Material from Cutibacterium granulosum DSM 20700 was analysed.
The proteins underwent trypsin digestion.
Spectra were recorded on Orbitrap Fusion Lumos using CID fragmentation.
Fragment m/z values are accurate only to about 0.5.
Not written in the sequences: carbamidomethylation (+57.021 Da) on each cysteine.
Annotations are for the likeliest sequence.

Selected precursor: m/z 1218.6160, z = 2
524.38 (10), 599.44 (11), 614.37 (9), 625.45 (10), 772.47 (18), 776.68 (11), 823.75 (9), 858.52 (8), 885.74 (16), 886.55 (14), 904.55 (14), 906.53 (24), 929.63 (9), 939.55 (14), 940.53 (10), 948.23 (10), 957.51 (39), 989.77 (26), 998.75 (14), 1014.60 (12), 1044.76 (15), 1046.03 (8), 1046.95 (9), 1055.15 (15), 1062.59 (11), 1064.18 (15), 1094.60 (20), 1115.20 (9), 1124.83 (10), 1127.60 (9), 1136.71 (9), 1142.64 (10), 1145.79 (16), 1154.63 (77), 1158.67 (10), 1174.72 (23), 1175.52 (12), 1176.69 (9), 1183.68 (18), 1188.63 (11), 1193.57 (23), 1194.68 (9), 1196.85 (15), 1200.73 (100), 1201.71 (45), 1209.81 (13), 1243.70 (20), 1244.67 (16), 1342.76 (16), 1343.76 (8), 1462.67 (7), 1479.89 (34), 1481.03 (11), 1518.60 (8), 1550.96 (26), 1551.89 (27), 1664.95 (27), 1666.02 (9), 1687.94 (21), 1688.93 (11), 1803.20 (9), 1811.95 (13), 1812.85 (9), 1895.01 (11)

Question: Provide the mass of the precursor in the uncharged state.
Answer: 2435.217 Da, the result of (m/z minus 1.00728) times 2.

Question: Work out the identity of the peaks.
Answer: [(524.38, "y4"), (625.45, "y5 +T"), (772.47, "y6 +F"), (1014.60, "y8 +EI"), (1142.64, "y9 +Q"), (1243.70, "y10 +T"), (1342.76, "y11 +V"), (1479.89, "y12 +H"), (1550.96, "y13 +A"), (1687.94, "y14 +H"), (1124.83, "y19++"), (957.51, "b9"), (1094.60, "b10 +H"), (1193.57, "b11 +V"), (1664.95, "b15"), (1811.95, "b16 +F"), (906.53, "b16++"), (1064.18, "b19++ +TTL"), (1145.79, "b20++ +Y"), (1462.67, "y12-NH3"), (939.55, "b9-H2O"), (1895.01, "b17-H2O"), (858.52, "a8"), (1209.81, "prec-H2O++"), (1194.68, "b11 13C"), (1244.67, "y10 13C"), (1343.76, "y11 13C"), (1481.03, "y12 13C"), (1551.89, "y13 13C"), (1666.02, "b15 13C"), (1688.93, "y14 13C"), (1812.85, "b16 13C")]

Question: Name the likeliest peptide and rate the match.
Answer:
#1 TSTMTLNHAHVTQEIFTTLYK	0.99

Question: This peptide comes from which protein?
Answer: Methionine--tRNA ligase (metG, U1EWJ4), residues 94 to 114.

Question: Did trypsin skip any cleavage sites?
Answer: No, none.